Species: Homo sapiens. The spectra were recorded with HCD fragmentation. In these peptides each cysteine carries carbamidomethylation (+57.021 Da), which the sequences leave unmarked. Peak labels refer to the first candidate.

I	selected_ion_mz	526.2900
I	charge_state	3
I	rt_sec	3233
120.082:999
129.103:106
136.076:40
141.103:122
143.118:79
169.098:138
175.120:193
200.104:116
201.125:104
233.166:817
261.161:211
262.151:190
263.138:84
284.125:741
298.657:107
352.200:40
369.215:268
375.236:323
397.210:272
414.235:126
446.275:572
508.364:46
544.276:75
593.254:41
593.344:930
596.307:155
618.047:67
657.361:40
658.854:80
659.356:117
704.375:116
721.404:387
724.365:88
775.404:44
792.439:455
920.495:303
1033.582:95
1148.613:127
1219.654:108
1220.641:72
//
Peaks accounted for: 175.12 (y1 +R); 262.15 (y2 +S); 375.24 (y3 +I); 446.28 (y4 +A); 593.34 (y5 +F); 721.40 (y6 +Q); 792.44 (y7 +A); 920.50 (y8 +Q); 1033.58 (y9 +I); 1148.61 (y10 +D); 1219.65 (y11 +A); 658.85 (y12++ +P); 261.16 (b2 +FL); 544.28 (b5 +PAD); 657.36 (b6 +I); 704.38 (y6-NH3); 352.20 (y6-H2O++); 775.40 (y7-NH3); 233.17 (a2); 141.10 (internal PA-CO); 169.10 (internal PA); 200.10 (internal QA); 201.13 (internal IS); 284.13 (internal PAD); 397.21 (internal LPAD); 596.31 (internal PADIQA); 120.08 (immonium F); 659.36 (y12++ isotope)
Candidate sequences:
  FLPADIQAQFAISR [high]
Modified residues: none
Elemental formula: C73H113N19O20
Calculated monoisotopic mass: 1575.8409 Da
Precursor mass error: +4.6 ppm
Explained intensity: 88%
Backbone bonds with an ion: 12 of 13
Residues the ladder does not order: F1-L2